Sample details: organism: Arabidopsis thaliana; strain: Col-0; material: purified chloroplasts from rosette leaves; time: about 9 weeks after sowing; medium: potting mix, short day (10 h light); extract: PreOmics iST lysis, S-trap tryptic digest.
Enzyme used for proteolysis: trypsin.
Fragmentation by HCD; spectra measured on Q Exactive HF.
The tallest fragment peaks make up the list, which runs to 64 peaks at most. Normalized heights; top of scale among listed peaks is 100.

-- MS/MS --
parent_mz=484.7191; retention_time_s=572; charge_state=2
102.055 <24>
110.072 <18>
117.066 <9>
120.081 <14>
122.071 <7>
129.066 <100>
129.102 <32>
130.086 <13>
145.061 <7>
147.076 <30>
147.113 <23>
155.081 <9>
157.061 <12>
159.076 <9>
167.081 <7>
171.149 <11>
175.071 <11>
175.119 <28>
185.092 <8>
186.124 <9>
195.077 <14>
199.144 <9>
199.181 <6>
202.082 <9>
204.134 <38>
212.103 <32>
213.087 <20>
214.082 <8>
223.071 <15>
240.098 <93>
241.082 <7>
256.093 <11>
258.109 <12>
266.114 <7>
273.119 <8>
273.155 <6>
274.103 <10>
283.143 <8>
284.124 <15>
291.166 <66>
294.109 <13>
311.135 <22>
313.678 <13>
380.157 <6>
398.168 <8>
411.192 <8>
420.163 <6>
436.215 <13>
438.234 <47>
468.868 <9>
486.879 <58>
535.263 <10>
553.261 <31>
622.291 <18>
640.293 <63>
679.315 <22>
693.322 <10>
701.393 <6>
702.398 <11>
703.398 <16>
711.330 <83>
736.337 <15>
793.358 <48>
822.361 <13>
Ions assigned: 102.055 [a1]; 117.066 [SG-CO internal]; 120.081 [immonium F]; 129.102 [y1-H2O]; 130.086 [y1-NH3]; 145.061 [SG internal]; 147.113 [y1]; 159.076 [AS internal]; 186.124 [y2-H2O]; 204.134 [y2]; 240.098 [b2-H2O]; 241.082 [b2-NH3]; 256.093 [ASD-H2O internal]; 258.109 [b2]; 273.155 [y3-H2O]; 274.103 [ASD internal]; 291.166 [y3]; 311.135 [b3-H2O]; 398.168 [b4-H2O]; 411.192 [y8-H2O^2+]; 438.234 [y4]; 553.261 [y5]; 640.293 [y6]; 693.322 [y7-H2O]; 711.330 [y7]; 822.361 [y8-NH3]
Ranking: {"EQASDFSGK": 0.99}
Modified residues: none
Monoisotopic mass: 967.4247 Da
Mass error: -1.1 ppm
Intensity explained: 51%
Backbone bonds with an ion: 7 of 8
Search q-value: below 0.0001
Order not fixed by the main ion series: E1-Q2